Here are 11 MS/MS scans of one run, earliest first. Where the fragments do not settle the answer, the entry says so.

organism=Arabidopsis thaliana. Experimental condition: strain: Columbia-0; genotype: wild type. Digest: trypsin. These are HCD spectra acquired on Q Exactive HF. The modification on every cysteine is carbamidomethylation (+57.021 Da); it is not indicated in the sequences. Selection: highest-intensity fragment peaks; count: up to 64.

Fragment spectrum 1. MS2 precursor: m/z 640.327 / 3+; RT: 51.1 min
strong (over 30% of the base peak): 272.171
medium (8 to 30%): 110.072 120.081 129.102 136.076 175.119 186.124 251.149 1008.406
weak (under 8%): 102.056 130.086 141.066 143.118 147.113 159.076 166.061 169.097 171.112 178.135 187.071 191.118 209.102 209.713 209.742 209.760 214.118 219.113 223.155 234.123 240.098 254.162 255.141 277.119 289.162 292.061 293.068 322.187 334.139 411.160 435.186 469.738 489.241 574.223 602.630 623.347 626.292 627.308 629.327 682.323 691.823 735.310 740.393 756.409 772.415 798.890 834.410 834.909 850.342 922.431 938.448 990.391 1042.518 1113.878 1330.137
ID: LHATIYEVDHLHAEGGR at M+1
Est. probability: 0.99
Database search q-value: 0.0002; Measured neutral mass: 1917.959 Da (M+1 peak)
Assignments: 102.056 immonium E, 110.072 immonium H, 136.076 immonium Y, 175.119 y1, 223.155 a2, 251.149 b2, 289.162 y3, 322.187 b3, 489.241 y5, 691.823 y12^2, 798.890 y14^2, 834.410 y15^2, 834.909 b15-H2O^2, 1042.518 b9

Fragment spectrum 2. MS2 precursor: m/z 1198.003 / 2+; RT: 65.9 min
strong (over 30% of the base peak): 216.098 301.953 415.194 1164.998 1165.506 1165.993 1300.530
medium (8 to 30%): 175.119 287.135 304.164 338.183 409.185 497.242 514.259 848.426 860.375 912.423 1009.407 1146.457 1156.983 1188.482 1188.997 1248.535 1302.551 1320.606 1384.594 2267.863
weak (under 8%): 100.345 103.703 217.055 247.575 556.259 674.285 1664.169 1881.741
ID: TNAQVCYGDHGYDNELFSM(+15.99)R at M+2
Est. probability: 0.99
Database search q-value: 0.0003; Measured neutral mass: 2393.991 Da (M+2 peak)
Assignments: 175.119 y1, 216.098 b2, 287.135 b3, 409.185 y3, 415.194 b4, 514.259 b5, 556.259 y4, 674.285 b6, 848.426 y7-CH4SO, 912.423 y7, 1009.407 b9, 1146.457 b10, 1164.998 precursor-CH4SO^2, 1165.506 precursor-CH4SO^2 isotope, 1188.482 precursor-NH3^2, 1384.594 y11

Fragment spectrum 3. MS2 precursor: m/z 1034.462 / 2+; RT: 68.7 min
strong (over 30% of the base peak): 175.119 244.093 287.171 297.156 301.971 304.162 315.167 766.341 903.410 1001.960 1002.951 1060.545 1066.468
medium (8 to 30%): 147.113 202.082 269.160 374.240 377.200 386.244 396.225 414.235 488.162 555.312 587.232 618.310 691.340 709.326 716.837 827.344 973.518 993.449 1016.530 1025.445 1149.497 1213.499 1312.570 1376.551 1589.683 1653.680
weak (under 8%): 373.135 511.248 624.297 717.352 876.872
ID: GGSLVNYYM(+15.99)YHGGTNFDR at M+1
Est. probability: 0.99
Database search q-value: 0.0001; Measured neutral mass: 2066.909 Da (M+1 peak)
Assignments: 175.119 y1, 202.082 b3, 287.171 a4, 297.156 b4-H2O, 315.167 b4, 396.225 b5-H2O, 414.235 b5, 511.248 b6-NH3, 691.340 b7, 709.326 y6, 766.341 y7, 827.344 y13^2, 876.872 y14^2, 903.410 y8, 1001.960 precursor-CH4SO^2, 1025.445 precursor-NH3^2, 1066.468 y9, 1213.499 y10, 1312.570 y11-CH4SO, 1376.551 y11, 1589.683 y13-CH4SO, 1653.680 y13

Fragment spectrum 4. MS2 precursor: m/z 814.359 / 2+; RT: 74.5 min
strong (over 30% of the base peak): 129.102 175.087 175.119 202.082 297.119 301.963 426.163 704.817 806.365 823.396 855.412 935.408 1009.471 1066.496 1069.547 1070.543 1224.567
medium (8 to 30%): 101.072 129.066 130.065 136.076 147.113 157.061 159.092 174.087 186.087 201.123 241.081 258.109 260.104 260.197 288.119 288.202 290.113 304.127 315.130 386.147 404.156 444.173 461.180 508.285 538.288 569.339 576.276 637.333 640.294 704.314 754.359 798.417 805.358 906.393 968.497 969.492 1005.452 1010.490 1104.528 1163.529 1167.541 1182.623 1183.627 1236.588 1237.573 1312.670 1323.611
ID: NSW(+15.99)GTGWGEEGYIR
Est. probability: 0.90
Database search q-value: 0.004; Measured neutral mass: 1626.703 Da
Assignments: 136.076 immonium Y, 159.092 immonium W, 174.087 a2, 175.119 y1, 202.082 b2, 288.202 y2, 386.147 b3-H2O, 404.156 b3, 461.180 b4, 508.285 y4, 637.333 y5, 704.817 y12-H2O^2, 805.358 precursor-H2O^2, 806.365 y7-NH3, 823.396 y7, 1009.471 y8, 1066.496 y9, 1167.541 y10, 1224.567 y11

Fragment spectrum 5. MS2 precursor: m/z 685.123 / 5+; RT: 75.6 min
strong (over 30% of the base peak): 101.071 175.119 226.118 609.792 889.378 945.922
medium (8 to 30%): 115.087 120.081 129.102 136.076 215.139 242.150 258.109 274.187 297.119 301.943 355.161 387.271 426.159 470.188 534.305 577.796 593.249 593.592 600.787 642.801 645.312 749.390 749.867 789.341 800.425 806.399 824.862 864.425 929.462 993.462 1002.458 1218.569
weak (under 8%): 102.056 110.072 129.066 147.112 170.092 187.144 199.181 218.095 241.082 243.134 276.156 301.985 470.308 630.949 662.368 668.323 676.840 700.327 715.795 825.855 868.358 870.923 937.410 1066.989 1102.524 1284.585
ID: NMGYHHQPEHQAFAELLQAPQEDSQM(+15.99)IVR at M+1
Est. probability: 0.75
Next best: NMGYHHQPEHQAFAELLQ(+0.98)APQEDSQM(+15.99)IVR [0.20]
Either deamidation, or the instrument picked a heavier isotope.
Measured neutral mass: 3420.579 Da (M+1 peak)
Assignments for the first candidate: 101.071 immonium Q, 102.056 immonium E, 110.072 immonium H, 120.081 immonium F, 136.076 immonium Y, 175.119 y1, 215.139 internal EL-CO, 218.095 a2, 226.118 internal QP, 242.150 internal LQ, 243.134 internal EL, 258.109 internal QE, 274.187 y2, 355.161 internal QPE, 387.271 y3, 426.159 b7-NH3^2, 470.188 internal PQED, 470.308 y4-CH4SO, 534.305 y4, 577.796 y10-CH4SO^2, 593.249 b15^3, 600.787 y10-H2O^2, 609.792 y10^2, 630.949 b16^3, 645.312 y11^2, 662.368 y5, 700.327 y12-H2O^2, 715.795 b12^2, 749.390 y6, 789.341 b13^2, 800.425 y7-CH4SO, 824.862 b14^2, 864.425 y7, 868.358 b7, 889.378 b15^2, 929.462 y8-CH4SO, 937.410 b16-NH3^2, 945.922 b16^2, 993.462 y8, 1002.458 b17^2, 1218.569 y10

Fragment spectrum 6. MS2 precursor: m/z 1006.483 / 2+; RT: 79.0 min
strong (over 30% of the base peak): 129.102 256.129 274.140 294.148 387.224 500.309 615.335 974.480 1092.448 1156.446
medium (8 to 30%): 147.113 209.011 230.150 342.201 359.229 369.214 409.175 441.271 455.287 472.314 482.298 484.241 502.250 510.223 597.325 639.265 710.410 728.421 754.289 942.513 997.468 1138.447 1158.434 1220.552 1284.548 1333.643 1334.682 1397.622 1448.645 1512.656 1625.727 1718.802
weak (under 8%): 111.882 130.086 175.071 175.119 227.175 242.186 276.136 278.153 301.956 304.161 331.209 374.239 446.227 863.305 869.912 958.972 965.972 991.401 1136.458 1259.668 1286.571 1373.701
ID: SSVLIDIKPW(+3.99)DDETDM(+15.99)K
Est. probability: 0.85
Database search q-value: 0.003; Measured neutral mass: 2010.951 Da
Assignments: 129.102 y1-H2O, 130.086 y1-NH3, 147.113 y1, 175.071 b2, 227.175 internal LI, 230.150 y2-CH4SO, 242.186 internal IK, 256.129 b3-H2O, 274.140 b3, 276.136 y2-H2O, 294.148 y2, 342.201 internal LID, 359.229 a4, 369.214 b4-H2O, 387.224 b4, 409.175 y3, 441.271 internal VLID, 446.227 y4-CH4SO, 455.287 internal LIDI, 472.314 a5, 482.298 b5-H2O, 500.309 b5, 510.223 y4, 597.325 b6-H2O, 615.335 b6, 639.265 y5, 710.410 b7-H2O, 728.421 b7, 754.289 y6, 869.912 y14^2, 974.480 precursor-CH4SO^2, 997.468 precursor-H2O^2, 1092.448 y9-CH4SO, 1138.447 y9-H2O, 1156.446 y9, 1284.548 y10, 1373.701 b12, 1397.622 y11, 1448.645 y12-CH4SO, 1512.656 y12, 1625.727 y13, 1718.802 b15

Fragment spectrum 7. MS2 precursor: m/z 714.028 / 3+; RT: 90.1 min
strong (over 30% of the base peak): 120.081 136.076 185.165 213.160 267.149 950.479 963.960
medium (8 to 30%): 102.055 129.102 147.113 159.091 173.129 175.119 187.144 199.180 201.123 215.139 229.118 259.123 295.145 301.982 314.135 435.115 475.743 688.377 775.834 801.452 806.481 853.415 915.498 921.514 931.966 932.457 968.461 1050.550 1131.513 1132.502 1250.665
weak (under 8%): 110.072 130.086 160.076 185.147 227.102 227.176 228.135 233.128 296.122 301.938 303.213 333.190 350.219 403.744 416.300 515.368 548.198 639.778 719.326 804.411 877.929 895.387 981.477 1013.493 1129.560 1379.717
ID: IVGDM(+15.99)DLESIEDGSFVLKR at M+1
Est. probability: 0.99
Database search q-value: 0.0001; Measured neutral mass: 2139.062 Da (M+1 peak)
Assignments: 102.055 immonium E, 120.081 immonium F, 175.119 y1, 185.165 a2, 213.160 b2, 303.213 y2, 403.744 y7^2, 416.300 y3, 435.115 internal GDM(+15.99)D, 515.368 y4, 804.411 y14^2, 806.481 y7, 877.929 y15^2, 921.514 y8, 963.960 y17^2, 1013.493 y18^2, 1050.550 y9, 1250.665 y11, 1379.717 y12

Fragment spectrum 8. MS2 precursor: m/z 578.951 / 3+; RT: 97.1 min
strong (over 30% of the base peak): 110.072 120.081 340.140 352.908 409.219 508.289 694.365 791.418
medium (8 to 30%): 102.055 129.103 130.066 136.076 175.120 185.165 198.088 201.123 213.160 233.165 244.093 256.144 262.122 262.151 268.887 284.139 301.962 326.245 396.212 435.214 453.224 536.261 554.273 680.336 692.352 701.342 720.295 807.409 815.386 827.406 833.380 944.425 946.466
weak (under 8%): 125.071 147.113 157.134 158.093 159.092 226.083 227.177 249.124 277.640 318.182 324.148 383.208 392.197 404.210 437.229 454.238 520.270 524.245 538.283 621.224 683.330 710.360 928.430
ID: HW(+15.99)ITFNEPWVFSR
Est. probability: 0.75
Measured neutral mass: 1733.831 Da
Assignments: 102.055 immonium E, 110.072 immonium H, 120.081 immonium F, 158.093 y1-NH3, 159.092 immonium W, 175.120 y1, 226.083 internal NE-H2O, 244.093 internal NE, 249.124 internal TF, 256.144 internal PW-CO, 262.151 y2, 277.640 b4^2, 284.139 internal PW, 340.140 b2, 383.208 internal PWV, 392.197 y3-NH3, 396.212 y6^2, 409.219 y3, 435.214 b3-H2O, 453.224 b3, 508.289 y4, 536.261 b4-H2O, 554.273 b4, 683.330 b5-H2O, 694.365 y5, 701.342 b5, 791.418 y6, 815.386 b6, 944.425 b7

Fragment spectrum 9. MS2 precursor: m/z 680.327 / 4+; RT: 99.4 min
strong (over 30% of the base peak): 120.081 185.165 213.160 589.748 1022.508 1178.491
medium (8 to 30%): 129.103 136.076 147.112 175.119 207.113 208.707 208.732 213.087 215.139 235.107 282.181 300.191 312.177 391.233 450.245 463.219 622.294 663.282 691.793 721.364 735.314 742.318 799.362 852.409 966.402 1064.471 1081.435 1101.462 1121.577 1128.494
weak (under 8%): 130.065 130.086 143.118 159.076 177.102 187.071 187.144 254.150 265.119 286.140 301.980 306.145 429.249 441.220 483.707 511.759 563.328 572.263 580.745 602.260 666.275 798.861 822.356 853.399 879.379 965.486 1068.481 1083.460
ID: AGENHLVMLGVLTGFPDSGSYMEHR at M+1
Est. probability: 0.99
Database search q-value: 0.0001; Measured neutral mass: 2717.279 Da (M+1 peak)
Assignments: 120.081 immonium F, 136.076 immonium Y, 159.076 internal TG, 175.119 y1, 185.165 internal LV-CO, 187.071 internal GE, 187.144 internal LT-CO, 213.087 internal PD, 213.160 internal LV, 215.139 internal LT, 306.145 internal TGF, 312.177 y2, 441.220 y3, 483.707 y8^2, 511.759 b10^2, 572.263 y4, 580.745 y10-H2O^2, 589.748 y10^2, 622.294 b6, 663.282 y11^2, 691.793 y12^2, 721.364 b7, 742.318 y13^2, 798.861 y14^2, 799.362 y14^2 isotope, 822.356 y6, 852.409 b8, 879.379 y7, 965.486 b9, 966.402 y8, 1022.508 b10, 1081.435 y9, 1121.577 b11, 1178.491 y10

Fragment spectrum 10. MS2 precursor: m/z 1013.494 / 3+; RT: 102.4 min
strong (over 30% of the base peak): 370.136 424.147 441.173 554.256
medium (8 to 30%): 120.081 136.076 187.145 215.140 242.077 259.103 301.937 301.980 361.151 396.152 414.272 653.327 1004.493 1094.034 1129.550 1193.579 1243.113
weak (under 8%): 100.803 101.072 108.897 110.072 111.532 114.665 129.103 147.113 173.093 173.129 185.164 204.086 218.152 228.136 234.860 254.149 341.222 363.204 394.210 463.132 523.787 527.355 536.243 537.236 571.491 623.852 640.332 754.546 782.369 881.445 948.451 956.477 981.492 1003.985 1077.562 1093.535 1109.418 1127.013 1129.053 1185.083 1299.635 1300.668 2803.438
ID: SN(-17.03)GQALVEAYEYTAHSSVAHSYYLPVAK
Est. probability: 0.20
Next best: SNGQ(-17.03)ALVEAYEYTAHSSVAHSYYLPVAK [0.15]
The site of the modification is ambiguous.
Measured neutral mass: 3037.460 Da
Assignments for the first candidate: 101.072 immonium Q, 110.072 immonium H, 129.103 y1-H2O, 136.076 immonium Y, 147.113 y1, 173.093 internal TA, 218.152 y2, 242.077 b3, 370.136 b4, 414.272 y4, 424.147 b5-NH3, 441.173 b5, 527.355 y5, 536.243 b6-H2O, 537.236 b6-NH3, 554.256 b6, 653.327 b7, 782.369 b8, 1093.535 y19^2, 1129.053 y20^2, 1129.550 y20^2 isotope, 1193.579 y21^2, 1243.113 y22^2, 1299.635 y23^2

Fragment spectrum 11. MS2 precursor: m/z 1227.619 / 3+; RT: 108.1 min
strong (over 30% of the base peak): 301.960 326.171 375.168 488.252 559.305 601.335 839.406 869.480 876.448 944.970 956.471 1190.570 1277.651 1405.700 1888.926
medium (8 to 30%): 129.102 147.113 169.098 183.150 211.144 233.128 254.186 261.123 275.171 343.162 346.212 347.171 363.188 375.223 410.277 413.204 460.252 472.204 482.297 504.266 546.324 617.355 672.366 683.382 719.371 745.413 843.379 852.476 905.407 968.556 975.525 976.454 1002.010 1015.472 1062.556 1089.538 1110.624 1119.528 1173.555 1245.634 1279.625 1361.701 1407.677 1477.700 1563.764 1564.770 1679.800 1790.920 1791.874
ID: DVQEKNEIYAPYNILPLDSAGASQSVMQLEEVK at M+2
Est. probability: 0.99
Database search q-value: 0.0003; Measured neutral mass: 3679.835 Da (M+2 peak)
Assignments: 129.102 y1-H2O, 147.113 y1, 169.098 internal AP, 183.150 internal LP-CO, 211.144 internal LP, 233.128 internal PY-CO, 261.123 internal PY, 326.171 internal PLD, 343.162 b3, 375.168 internal PYN, 375.223 y3, 413.204 internal PLDS, 472.204 b4, 488.252 internal PYNI, 504.266 y4, 601.335 internal PYNIL, 617.355 y5, 745.413 y6, 839.406 b14^2, 843.379 b7, 876.448 y7, 944.970 y18^2, 956.471 b8, 975.525 y8, 1062.556 y9, 1119.528 b9, 1173.555 b10-NH3, 1190.570 b10, 1277.651 y11, 1405.700 y13, 1563.764 y15, 1564.770 y15 isotope, 1790.920 b15, 1791.874 y17, 1888.926 y18